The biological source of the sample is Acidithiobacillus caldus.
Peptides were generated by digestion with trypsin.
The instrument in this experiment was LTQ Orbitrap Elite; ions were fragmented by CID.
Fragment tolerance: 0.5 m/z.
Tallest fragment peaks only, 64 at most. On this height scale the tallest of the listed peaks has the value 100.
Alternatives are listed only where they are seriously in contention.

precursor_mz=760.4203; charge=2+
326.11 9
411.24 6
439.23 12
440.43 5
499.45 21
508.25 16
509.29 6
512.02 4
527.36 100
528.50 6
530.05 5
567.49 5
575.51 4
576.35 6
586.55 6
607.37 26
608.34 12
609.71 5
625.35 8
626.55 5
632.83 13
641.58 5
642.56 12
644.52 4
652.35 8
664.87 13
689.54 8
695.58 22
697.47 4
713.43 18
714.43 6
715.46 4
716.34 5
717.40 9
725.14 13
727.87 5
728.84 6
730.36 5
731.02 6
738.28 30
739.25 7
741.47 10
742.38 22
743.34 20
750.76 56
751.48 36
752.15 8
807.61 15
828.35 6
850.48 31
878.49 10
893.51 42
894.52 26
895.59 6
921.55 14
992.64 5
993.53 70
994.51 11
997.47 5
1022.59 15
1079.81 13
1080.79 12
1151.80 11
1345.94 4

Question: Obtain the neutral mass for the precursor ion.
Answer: The neutral mass is 1518.826 Da, from (m/z − 1.00728) × 2.

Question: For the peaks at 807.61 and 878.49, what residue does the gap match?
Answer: Gap: 70.88 | Match: alanine (A) | Residue mass: 71.04

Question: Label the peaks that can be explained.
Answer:
mz,ion
527.36,y5
713.43,y7
850.48,y8
921.55,y9
1022.59,y10
512.02,y10^2+
1151.80,y11
576.35,y11^2+
632.83,y12^2+
689.54,y13^2+
725.14,y14^2+
807.61,b8
878.49,b9
993.53,b10
625.35,y6-NH3
652.35,b7-H2O
751.48,prec-H2O^2+
528.50,y5 isotope
714.43,y7 isotope
994.51,b10 isotope

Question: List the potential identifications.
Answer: AALLETAHADPAALR (prob. 0.99)

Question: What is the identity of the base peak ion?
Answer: The ion at m/z 527.36 is y5, corresponding to the last 5 residues (PAALR), charge 1+.

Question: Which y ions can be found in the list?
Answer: y5, y7, y8, y9, y10, y11, y12, y13 and y14.

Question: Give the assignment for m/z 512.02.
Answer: At m/z 512.02 the ion is y10^2+, which denotes the last 10 residues (TAHADPAALR), charge 2+.

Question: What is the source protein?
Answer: Phosphonate ABC transporter substrate-binding protein (BAE27_09525, A0A1E7YLP0), residues 229 to 243.